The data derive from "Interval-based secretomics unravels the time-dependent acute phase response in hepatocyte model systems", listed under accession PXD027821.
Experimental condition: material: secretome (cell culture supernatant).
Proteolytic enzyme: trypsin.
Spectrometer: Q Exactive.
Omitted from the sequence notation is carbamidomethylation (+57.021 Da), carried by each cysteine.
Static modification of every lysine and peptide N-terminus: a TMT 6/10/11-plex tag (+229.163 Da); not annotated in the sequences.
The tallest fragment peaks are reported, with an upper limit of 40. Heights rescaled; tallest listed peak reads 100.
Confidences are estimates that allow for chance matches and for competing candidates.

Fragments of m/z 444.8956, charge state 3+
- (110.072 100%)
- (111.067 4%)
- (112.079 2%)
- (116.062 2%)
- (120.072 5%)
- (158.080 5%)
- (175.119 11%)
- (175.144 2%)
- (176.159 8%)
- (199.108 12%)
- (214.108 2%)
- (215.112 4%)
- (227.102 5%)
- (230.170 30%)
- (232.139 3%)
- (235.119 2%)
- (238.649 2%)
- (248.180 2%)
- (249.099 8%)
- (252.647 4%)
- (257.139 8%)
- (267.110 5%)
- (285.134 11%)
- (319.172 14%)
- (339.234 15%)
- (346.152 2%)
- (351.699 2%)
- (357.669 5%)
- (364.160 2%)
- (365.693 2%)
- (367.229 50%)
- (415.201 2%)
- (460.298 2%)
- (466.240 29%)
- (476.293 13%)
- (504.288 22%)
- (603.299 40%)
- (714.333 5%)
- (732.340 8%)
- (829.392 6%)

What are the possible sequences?
HHPEHFSGR (confidence 99%)

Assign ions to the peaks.
imm. H: 110.072
y1: 175.119
int. PE-CO: 199.108
y2-NH3: 215.112
int. PE: 227.102
tag ion: 230.170
y2: 232.139
int. HP: 235.119
int. EH-H2O: 249.099
b2²⁺: 252.647
int. HF-CO: 257.139
int. EH: 267.110
int. HF: 285.134
y3: 319.172
a1: 339.234
int. HPE-H2O: 346.152
y6-H2O²⁺: 357.669
int. HPE: 364.160
b4²⁺: 365.693
b1: 367.229
y7²⁺: 415.201
y4: 466.240
a2: 476.293
b2: 504.288
y5: 603.299
y6-H2O: 714.333
y6: 732.340
y7: 829.392